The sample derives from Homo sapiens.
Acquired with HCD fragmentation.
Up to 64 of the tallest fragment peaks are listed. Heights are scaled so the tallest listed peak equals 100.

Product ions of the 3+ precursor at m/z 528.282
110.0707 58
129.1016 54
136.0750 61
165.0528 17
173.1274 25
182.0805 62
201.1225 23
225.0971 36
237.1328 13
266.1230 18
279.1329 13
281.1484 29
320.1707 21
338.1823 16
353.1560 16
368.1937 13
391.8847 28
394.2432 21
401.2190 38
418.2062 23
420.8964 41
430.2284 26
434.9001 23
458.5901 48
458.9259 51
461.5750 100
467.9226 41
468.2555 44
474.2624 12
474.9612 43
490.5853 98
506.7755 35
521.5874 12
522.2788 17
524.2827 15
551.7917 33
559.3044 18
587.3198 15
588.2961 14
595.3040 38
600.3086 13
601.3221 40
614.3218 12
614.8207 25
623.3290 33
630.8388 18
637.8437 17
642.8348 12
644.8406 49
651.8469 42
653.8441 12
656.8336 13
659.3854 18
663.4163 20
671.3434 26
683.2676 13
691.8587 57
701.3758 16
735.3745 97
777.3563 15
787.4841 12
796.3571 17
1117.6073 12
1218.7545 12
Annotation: y11^3 461.58, y12^3 490.59, y12^2 735.37, y1 182.08, immonium Y 136.08, immonium H 110.07, y11^2 691.86, b11^2 651.85, y8-H2O^2 506.78, y10^2 623.33, y2 281.15, y10-NH3^2 614.82, a2 173.13, y3 418.21, b2 201.12, b3-H2O 320.17, y6^2 394.24, y9^2 559.30, y5 659.39, b7 796.36, parent-H2O^3 522.28, b12^2 701.38, internal SHQ 353.16, b3 338.18, y10-H2O^2 614.32, y6 787.48, b11-H2O^2 642.83
Interpretation: ISHQSQDKKIHVY
Conf.: 99%
Modifications: none; Intensity explained: 50%; Protein match: 14 kDa phosphohistidine phosphatase (PHPT1, Q9NRX4); Taxon: Homo sapiens; Observed mass: 1581.824 Da